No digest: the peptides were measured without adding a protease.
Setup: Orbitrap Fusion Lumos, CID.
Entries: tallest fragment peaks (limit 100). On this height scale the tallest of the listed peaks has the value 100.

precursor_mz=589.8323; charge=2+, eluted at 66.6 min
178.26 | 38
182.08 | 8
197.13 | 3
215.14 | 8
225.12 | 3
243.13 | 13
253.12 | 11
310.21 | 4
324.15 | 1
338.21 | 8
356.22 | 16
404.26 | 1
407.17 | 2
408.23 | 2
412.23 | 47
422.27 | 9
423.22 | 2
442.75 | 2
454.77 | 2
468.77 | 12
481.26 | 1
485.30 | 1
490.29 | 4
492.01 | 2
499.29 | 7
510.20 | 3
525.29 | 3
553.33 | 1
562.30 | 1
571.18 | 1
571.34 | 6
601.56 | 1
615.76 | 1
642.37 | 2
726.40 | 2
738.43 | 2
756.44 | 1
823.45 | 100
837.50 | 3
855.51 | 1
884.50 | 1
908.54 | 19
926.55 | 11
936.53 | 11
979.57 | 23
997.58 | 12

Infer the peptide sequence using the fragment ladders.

The neutral mass is 1177.650 Da for the 2+ precursor at m/z 589.8323.

Beginning at water plus a proton (19.018), read the y ions from the C-terminus:
y1 182.08: +163.06 = Y
y2 253.12: +71.04 = A
y3 324.15: +71.03 = A
y4 423.22: +99.07 = V
y6 726.40: +303.18 = perhaps F + R (order unknown)
y7 823.45: +97.05 = P
y8 936.53: +113.08 = L/I
Beyond the last y ion, up to the whole peptide (MH+): 242.13 = perhaps E + L/I, or K + N (order unknown)

b series, N-terminal end first, starting from the mass of a proton (1.007):
b2 243.13: +242.12 = perhaps E + L/I, or K + N (order unknown)
b3 356.22: +113.09 = L/I
b? 756.44: +400.22 = an open gap
b? 855.51: +99.07 = V
b? 926.55: +71.04 = A
b? 997.58: +71.03 = A
Beyond the last b ion, up to the whole peptide (MH+, less water): 163.07 = Y

These singly charged ions give only part of the sequence: (242.12 Da)LP(303.18 Da)VAAY. L is written for L/I.

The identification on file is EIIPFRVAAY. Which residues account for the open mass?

Gap 242.12 -> EI (242.127)
Gap 303.18 -> FR (303.170)
Its calculated mass is 1177.650 Da, and the precursor gives 1177.650.

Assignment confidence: 99%
Peak assignments: 182.08 [y1], 215.14 [a2], 225.12 [b2-H2O], 243.13 [b2], 253.12 [y2], 324.15 [y3], 338.21 [b3-H2O], 356.22 [b3], 412.23 [y7++], 423.22 [y4], 454.77 [b8-H2O++], 468.77 [y8++], 490.29 [b9-H2O++], 499.29 [b9++], 562.30 [y5-NH3], 571.34 [PFRVA internal], 642.37 [PFRVAA internal], 726.40 [y6], 738.43 [b6-H2O], 756.44 [b6], 823.45 [y7], 837.50 [b7-H2O], 855.51 [b7], 908.54 [b8-H2O], 926.55 [b8], 936.53 [y8], 979.57 [b9-H2O], 997.58 [b9]